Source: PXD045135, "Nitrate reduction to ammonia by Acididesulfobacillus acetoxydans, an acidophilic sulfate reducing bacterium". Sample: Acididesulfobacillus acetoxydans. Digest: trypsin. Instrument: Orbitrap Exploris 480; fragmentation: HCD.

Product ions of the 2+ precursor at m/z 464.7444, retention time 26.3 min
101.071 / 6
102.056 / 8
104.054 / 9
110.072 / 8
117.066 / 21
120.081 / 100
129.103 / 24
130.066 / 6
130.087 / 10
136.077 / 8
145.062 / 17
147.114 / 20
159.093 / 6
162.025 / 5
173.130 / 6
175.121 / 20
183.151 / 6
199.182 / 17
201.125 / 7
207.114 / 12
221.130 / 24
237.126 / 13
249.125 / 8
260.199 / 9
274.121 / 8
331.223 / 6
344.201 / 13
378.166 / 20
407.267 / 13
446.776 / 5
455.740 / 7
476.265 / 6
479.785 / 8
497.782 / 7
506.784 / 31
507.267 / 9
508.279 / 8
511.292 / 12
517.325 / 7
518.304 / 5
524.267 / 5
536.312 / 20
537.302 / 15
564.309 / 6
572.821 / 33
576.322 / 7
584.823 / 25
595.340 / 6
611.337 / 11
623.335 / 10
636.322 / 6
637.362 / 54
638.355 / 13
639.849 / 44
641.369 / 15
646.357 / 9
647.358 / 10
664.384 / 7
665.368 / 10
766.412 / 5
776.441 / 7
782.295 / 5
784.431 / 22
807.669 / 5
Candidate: GSFTEFIK (99%)
Monoisotopic mass: 927.4702 Da
Precursor mass error: +4.4 ppm
Matched intensity: 41%
Bond coverage: 6 of 7
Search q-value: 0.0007
Taxon: Acididesulfobacillus acetoxydans
Precursor neutral mass: 927.474 Da
Stretches of unproven order: G1-S2
Fragment assignments: imm E at 102.056 | a(2) at 117.066 | imm F at 120.081 | y(1)-H2O at 129.103 | y(1)-NH3 at 130.087 | b(2) at 145.062 | y(1) at 147.114 | y(2) at 260.199 | b(3)-H2O at 274.121 | internal FTE at 378.166 | y(3) at 407.267 | precursor-H2O²⁺ at 455.740 | y(4)-H2O at 518.304 | y(4) at 536.312 | y(5) at 637.362 | y(6)-H2O at 766.412 | y(6) at 784.431